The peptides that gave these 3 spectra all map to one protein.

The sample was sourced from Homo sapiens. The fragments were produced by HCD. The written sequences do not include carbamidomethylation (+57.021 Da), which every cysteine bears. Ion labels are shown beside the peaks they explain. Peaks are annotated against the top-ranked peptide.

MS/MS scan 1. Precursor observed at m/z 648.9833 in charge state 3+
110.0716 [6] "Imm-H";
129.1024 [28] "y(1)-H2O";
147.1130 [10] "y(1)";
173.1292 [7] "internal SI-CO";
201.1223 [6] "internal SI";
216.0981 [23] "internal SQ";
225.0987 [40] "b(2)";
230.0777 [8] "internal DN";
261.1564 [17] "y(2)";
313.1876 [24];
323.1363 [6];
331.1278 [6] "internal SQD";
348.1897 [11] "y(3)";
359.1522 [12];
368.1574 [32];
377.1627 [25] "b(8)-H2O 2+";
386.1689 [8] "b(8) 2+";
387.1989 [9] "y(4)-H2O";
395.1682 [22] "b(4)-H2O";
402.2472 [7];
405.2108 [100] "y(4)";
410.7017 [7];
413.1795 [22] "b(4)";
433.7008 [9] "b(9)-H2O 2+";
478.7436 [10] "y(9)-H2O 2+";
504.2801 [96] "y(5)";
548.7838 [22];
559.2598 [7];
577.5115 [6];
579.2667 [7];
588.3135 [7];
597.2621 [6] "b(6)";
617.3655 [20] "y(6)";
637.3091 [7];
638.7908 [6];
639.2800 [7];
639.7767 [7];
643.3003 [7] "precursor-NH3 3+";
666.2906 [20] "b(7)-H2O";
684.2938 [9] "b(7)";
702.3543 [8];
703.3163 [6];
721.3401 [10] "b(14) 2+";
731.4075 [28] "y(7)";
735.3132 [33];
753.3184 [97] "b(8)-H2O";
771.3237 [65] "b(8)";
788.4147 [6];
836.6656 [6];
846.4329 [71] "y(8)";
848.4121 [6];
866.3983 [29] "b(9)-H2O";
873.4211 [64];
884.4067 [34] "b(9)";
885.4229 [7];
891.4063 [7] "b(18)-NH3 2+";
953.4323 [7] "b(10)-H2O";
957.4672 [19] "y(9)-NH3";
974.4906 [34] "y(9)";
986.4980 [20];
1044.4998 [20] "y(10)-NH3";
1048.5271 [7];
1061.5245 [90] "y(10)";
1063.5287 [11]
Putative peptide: SHSTPSSSISQDNIVGSNK
Match probability: 99%

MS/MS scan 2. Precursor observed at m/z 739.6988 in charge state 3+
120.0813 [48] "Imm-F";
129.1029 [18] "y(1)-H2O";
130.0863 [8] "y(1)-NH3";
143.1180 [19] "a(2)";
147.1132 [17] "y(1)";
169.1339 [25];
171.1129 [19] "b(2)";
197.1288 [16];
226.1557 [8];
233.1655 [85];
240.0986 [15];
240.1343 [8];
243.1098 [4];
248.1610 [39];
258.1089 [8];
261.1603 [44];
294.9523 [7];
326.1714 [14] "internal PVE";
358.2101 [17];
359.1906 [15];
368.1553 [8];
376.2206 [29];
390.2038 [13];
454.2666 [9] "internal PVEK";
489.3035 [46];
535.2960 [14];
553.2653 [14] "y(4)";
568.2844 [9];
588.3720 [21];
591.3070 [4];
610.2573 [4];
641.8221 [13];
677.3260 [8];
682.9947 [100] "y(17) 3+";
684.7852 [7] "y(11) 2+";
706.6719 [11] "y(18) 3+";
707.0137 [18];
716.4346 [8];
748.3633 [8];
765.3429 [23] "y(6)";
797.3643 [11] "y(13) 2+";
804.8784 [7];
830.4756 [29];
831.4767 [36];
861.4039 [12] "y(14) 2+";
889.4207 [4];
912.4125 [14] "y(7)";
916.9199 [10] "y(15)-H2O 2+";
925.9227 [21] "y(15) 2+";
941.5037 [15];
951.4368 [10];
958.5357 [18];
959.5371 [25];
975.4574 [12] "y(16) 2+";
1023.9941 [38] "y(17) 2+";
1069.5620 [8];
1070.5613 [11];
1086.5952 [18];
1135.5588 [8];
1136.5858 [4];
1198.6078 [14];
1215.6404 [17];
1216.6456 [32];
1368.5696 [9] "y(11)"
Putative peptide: VAPVEKPKPEDDFPDNYEK
Match probability: 99%

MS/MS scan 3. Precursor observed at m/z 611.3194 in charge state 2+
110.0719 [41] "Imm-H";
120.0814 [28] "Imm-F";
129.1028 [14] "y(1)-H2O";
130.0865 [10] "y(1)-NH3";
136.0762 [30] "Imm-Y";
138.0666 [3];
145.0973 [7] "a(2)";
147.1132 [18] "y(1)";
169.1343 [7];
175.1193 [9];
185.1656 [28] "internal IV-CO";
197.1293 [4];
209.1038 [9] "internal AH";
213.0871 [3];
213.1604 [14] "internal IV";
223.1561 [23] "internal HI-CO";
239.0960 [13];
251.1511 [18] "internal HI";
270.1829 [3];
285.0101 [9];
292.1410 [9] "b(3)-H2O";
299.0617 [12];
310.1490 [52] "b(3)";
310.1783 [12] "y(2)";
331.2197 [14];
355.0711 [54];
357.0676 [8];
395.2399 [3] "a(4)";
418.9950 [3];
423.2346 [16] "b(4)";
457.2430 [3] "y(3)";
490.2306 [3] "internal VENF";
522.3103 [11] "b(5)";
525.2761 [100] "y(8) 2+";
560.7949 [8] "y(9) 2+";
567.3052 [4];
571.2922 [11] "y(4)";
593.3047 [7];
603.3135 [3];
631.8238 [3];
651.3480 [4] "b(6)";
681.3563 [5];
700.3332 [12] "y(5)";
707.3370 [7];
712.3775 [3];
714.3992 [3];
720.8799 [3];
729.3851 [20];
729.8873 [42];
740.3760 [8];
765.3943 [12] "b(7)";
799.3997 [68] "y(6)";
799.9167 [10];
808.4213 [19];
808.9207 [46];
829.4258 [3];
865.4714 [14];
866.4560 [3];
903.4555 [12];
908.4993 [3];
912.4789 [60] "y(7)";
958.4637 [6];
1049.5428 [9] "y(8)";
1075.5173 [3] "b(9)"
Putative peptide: TAHIVENFYK
Match probability: 99%

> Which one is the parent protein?
Serine/threonine-protein phosphatase 4 regulatory subunit 3B (PPP4R3B, Q5MIZ7).

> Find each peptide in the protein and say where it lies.
SHSTPSSSISQDNIVGSNK (511-529), TAHIVENFYK (652-661), VAPVEKPKPEDDFPDNYEK (729-747).

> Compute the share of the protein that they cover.
6% coverage, from 48 of 849 residues.